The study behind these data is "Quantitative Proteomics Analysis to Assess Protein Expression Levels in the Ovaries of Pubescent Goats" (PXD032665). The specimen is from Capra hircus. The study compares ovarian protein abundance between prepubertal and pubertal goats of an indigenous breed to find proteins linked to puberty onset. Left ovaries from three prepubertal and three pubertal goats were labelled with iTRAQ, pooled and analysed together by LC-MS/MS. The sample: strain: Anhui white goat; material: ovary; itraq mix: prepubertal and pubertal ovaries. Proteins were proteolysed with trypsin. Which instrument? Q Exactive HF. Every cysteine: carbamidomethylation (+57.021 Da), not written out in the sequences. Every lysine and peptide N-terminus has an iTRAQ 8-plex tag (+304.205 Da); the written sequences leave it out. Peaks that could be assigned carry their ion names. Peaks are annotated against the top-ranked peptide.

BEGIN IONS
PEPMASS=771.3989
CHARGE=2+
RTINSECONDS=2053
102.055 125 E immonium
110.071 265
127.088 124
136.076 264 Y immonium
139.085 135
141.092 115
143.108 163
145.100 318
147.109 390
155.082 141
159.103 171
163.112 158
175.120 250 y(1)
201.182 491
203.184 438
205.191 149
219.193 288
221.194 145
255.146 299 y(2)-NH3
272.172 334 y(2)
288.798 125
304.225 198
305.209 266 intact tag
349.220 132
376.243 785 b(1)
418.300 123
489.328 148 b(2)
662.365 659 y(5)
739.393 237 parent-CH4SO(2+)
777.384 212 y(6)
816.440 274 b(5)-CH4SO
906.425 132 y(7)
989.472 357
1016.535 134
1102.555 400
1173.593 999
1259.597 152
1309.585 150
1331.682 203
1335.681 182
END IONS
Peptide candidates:
1. ALM[+15.9949]EDVYQPR	firm, 99%
Elemental formula: C60[13C]7H108N17[15N]O21S | Theoretical neutral mass: 1540.7862 Da | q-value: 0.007 | Measured neutral mass: 1540.783 Da | Residues whose order the peaks leave open: V6-Q8